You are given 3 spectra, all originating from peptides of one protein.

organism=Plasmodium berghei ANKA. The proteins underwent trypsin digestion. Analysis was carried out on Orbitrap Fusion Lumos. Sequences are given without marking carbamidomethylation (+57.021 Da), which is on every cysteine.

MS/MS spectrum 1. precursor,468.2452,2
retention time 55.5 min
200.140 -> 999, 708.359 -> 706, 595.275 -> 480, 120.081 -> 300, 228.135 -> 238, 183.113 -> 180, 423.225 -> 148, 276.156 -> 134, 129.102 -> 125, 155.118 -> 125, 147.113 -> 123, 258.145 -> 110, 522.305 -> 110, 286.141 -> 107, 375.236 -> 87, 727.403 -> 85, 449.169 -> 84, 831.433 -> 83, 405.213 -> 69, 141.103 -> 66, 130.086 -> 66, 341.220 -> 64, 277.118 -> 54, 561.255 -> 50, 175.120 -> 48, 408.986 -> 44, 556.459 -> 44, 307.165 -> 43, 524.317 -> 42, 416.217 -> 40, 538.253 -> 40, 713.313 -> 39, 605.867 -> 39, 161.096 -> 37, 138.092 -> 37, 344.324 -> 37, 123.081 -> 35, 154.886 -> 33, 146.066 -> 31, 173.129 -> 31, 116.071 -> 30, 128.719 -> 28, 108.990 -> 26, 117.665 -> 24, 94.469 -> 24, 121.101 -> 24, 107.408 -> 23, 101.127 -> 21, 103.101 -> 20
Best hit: NLLGDFEK
Confidence: very strong
Identified fragments: 200.140 a2; 708.359 y6; 595.275 y5; 120.081 imm. F; 228.135 b2; 423.225 y3; 276.156 y2; 129.102 y1-H2O; 147.113 y1; 258.145 y2-H2O; 286.141 LGD internal; 449.169 GDFE internal; 405.213 y3-H2O; 130.086 y1-NH3; 341.220 b3; 277.118 FE internal; 538.253 y4

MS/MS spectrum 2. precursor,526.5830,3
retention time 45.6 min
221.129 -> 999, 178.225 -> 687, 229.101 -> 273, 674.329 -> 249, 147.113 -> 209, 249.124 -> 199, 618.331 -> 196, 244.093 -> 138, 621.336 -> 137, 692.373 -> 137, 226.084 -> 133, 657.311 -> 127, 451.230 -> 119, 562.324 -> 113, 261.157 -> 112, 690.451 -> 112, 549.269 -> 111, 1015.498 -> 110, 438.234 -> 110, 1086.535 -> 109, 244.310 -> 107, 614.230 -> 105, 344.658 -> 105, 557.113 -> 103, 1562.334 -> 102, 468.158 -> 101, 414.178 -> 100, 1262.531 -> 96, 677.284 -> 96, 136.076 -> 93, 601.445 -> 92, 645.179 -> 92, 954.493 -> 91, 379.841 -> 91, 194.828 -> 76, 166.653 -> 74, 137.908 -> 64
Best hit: TFENANNLFHENK
Confidence: very strong
Identified fragments: 221.129 a2; 674.329 y5; 147.113 y1; 249.124 b2; 451.230 y7^2; 261.157 y2; 1015.498 y8; 1086.535 y9; 414.178 FHE internal; 677.284 b6

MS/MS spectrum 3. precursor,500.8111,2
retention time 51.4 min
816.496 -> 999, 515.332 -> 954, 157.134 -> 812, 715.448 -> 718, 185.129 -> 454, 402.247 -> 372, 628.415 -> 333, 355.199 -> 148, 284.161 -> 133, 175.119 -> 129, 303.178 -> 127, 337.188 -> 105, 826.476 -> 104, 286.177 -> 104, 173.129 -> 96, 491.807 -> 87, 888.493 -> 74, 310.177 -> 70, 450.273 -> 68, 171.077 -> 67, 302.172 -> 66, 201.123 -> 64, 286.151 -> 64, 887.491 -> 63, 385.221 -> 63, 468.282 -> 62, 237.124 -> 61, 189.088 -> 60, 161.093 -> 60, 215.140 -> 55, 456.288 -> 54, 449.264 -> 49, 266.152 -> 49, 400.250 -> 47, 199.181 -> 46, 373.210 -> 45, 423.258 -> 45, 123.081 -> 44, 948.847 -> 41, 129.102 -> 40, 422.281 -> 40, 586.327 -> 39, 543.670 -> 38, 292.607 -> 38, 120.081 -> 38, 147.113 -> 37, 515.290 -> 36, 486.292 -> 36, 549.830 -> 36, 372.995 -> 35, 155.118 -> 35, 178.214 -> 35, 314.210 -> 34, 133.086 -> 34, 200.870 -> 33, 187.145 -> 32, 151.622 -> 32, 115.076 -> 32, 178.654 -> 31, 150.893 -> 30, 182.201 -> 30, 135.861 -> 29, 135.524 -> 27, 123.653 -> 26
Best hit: ALTSIIVQR
Confidence: very strong
Identified fragments: 816.496 y7; 515.332 y4; 157.134 a2; 715.448 y6; 185.129 b2; 402.247 y3; 628.415 y5; 355.199 b4-H2O; 175.119 y1; 303.178 y2; 286.177 b3; 491.807 precursor-H2O^2; 171.077 TS-H2O internal; 286.151 y2-NH3; 385.221 y3-NH3; 468.282 b5-H2O; 189.088 TS internal; 161.093 TS-CO internal; 215.140 LT internal; 456.288 y8-H2O^2; 373.210 b4; 486.292 b5; 314.210 SII internal; 187.145 LT-CO internal
Looks chimeric with: ISTIYIYK, 2+, precursor 500.79. Ions: 147.113 y1; 201.123 b2; 302.172 b3; 310.177 y2; 423.258 y3; 586.327 y4; 887.491 y7

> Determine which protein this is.
Dynein heavy chain, putative (PBANKA_0615700, A0A509AM44).